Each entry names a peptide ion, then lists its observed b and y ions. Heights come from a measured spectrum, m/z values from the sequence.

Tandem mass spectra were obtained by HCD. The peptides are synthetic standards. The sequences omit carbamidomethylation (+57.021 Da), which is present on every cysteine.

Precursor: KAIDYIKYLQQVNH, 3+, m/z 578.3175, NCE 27
156.0768	91	y1
200.1394	19	b2
270.1197	40	y2
313.1562	4	y5^2
313.2234	14	b3
369.1881	18	y3
369.6983	3	y6^2
428.2504	22	b4
451.2299	11	y7^2
497.2467	23	y4
498.2816	18	b8^2
515.2775	23	y8^2
554.8237	13	b9^2
571.8195	10	y9^2
591.3137	19	b5
618.8530	7	b10^2
625.3052	35	y5
653.3511	32	y10^2
682.8823	7	b11^2
704.3978	46	b6
710.8646	43	y11^2
732.4165	10	b12^2
738.3893	40	y6
767.4066	82	y12^2
789.4379	25	b13^2
802.9252	100	y13^2
832.4927	18	b7
901.4526	41	y7
995.5560	4	b8
1029.5476	15	y8

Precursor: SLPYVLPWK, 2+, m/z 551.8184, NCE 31
147.1128	9	y1
201.1234	12	b2
333.1921	5	y2
430.2449	44	y3
451.7604	100	y7^2
543.3289	15	y4
642.3973	31	y5
805.4607	27	y6
902.5134	36	y7

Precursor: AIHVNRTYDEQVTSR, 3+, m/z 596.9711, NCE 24
175.1190	2	y1
185.1284	8	b2
262.1510	1	y2
295.6665	1	y5^2
322.1874	36	b3
346.2036	3	b6^2
360.1878	1	y6^2
363.1987	8	y3
396.7274	4	b7^2
421.2558	10	b4
462.2671	8	y4
478.2591	6	b8^2
535.7725	15	b9^2
590.3256	8	y5
600.2938	9	b10^2
627.8073	3	y10^2
664.3231	11	b11^2
684.8287	45	y11^2
713.8573	5	b12^2
719.3682	11	y6
734.3630	100	y12^2
764.3812	1	b13^2
802.8924	73	y13^2
834.3952	7	y7
859.4344	1	y14^2
955.5108	1	b8
997.4585	2	y8
1070.5377	1	b9
1098.5062	2	y9
1199.5803	1	b10

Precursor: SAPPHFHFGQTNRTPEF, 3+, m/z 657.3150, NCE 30
159.0764	21	b2
166.0863	100	y1
256.1292	3	b3
382.1903	12	y6^2
392.1816	15	y3
461.2219	3	b8^2
490.2408	1	b5
493.2293	3	y4
525.2542	3	y9^2
598.7884	3	y10^2
637.3093	1	b6
649.3304	5	y5
667.3178	6	y11^2
740.8521	8	y12^2
763.3734	12	y6
774.3682	4	b7
809.3815	24	y13^2
857.9079	54	y14^2
864.4210	18	y7
902.9293	18	b16^2
906.4343	57	y15^2
921.4366	6	b8
992.4796	5	y8
1049.5011	15	y9
1196.5695	7	y10
1333.6284	5	y11
1480.6968	3	y12

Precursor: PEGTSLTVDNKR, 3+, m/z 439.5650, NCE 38
175.1190	83	y1
209.1321	9	y3^2
227.1026	33	b2
266.6455	4	y4^2
284.1241	21	b3
303.2139	14	y2
316.1797	7	y5^2
366.7036	8	y6^2
385.1718	13	b4
417.2568	62	y3
472.2038	17	b5
532.2838	100	y4
585.2878	4	b6
631.3522	63	y5
732.3999	73	y6
845.4839	9	y7
932.5160	9	y8

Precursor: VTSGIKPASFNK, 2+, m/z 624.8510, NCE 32
147.1128	51	y1
201.1234	36	b2
261.1557	26	y2
345.1768	24	b4
524.7929	53	y10^2
575.3168	76	y11^2
663.3461	100	y6
791.4410	41	y7
961.5466	19	y9
1048.5786	66	y10
1102.5891	16	b11

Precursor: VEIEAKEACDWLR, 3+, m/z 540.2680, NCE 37
175.1190	26	y1
229.1183	54	b2
288.2030	10	y2
474.2823	45	y3
539.2609	28	y8^2
574.7795	19	y9^2
589.3093	14	y4
639.3008	12	y10^2
695.8428	13	y11^2
749.3399	35	y5
760.3641	4	y12^2
820.3770	70	y6
949.4196	100	y7
1077.5146	25	y8
1148.5518	28	y9
1277.5942	9	y10

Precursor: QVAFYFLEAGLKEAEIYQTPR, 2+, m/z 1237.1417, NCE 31
228.1343	20	b2
272.1717	20	y2
299.1714	32	b3
373.2194	22	y3
446.2398	23	b4
501.2780	13	y4
609.3031	24	b5
664.3413	28	y5
756.3715	16	b6
777.4254	26	y6
802.9175	10	y14^2
869.4556	14	b7
906.4680	16	y7
932.9938	27	y16^2
977.5051	36	y8
998.4982	14	b8
1014.5255	32	y17^2
1069.5353	9	b9
1088.0597	46	y18^2
1106.5476	52	y9
1123.5782	55	y19^2
1234.6426	59	y10
1347.7267	18	y11
1404.7482	100	y12
1475.7853	86	y13
1604.8279	68	y14
1717.9119	43	y15
1864.9803	28	y16

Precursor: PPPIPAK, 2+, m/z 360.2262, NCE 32
147.1128	20	y1
195.1128	10	b2
218.1499	8	y2
263.1734	6	y5^2
292.1656	1	b3
311.6998	52	y6^2
315.2027	100	y3
405.2496	25	b4
428.2867	5	y4
502.3024	1	b5
525.3395	20	y5
573.3395	1	b6
622.3923	24	y6

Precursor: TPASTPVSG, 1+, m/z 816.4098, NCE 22
199.1077	2	b2
262.1397	1	y3
270.1448	4	b3
357.1768	7	b4
359.1925	75	y4
458.2245	100	b5
460.2402	17	y5
547.2722	10	y6
555.2773	2	b6
618.3093	7	y7
654.3457	38	b7
715.3621	5	y8
741.3777	23	b8

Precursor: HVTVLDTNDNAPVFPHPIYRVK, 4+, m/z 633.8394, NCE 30
147.1128	4	y1
237.1346	14	b2
338.1823	5	b3
383.7083	3	b7^2
402.2823	1	y3
419.2485	9	y10^3
437.2507	14	b4
451.5994	14	y11^3
456.7743	11	y7^2
498.2433	7	b9^2
505.3007	12	y8^2
550.3348	20	b5
555.2647	1	b10^2
565.3456	2	y4
578.8349	18	y9^2
590.7833	12	b11^2
628.3691	8	y10^2
665.3617	25	b6
676.8955	100	y11^2
712.4141	18	y12^2
766.4094	7	b7
769.4355	13	y13^2
775.4825	19	y6
826.9490	9	y14^2
880.4523	4	b8
912.5414	3	y7
995.4792	7	b9
1009.5942	17	y8
1156.6626	2	y9
1180.5593	3	b11

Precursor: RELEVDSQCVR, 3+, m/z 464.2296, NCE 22
175.1190	12	y1
217.6126	4	y3^2
264.6425	5	b4^2
274.1874	12	y2
281.6419	5	y4^2
286.1510	3	b2
314.1767	5	b5^2
325.1580	18	y5^2
371.6901	5	b6^2
382.6714	8	y6^2
399.2350	17	b3
415.2061	7	b7^2
432.2056	4	y7^2
434.2180	60	y3
528.2776	100	b4
559.2507	3	b9^2
562.2766	28	y4
627.3461	41	b5
649.3086	41	y5
742.3730	35	b6
764.3356	33	y6
829.4050	5	b7
863.4040	3	y7
957.4636	3	b8

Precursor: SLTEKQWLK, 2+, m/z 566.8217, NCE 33
147.1128	76	y1
201.1234	89	b2
260.1969	31	y2
302.1711	21	b3
344.1872	1	b6^2
351.7185	7	y5^2
416.2398	6	y6^2
431.2137	6	b4
437.2269	2	b7^2
446.2762	43	y3
466.7636	90	y7^2
493.7689	1	b8^2
523.3057	22	y8^2
559.3086	6	b5
574.3348	29	y4
687.3672	23	b6
702.4297	47	y5
831.4723	34	y6
873.4465	17	b7
932.5200	100	y7
986.5306	6	b8
1045.6040	1	y8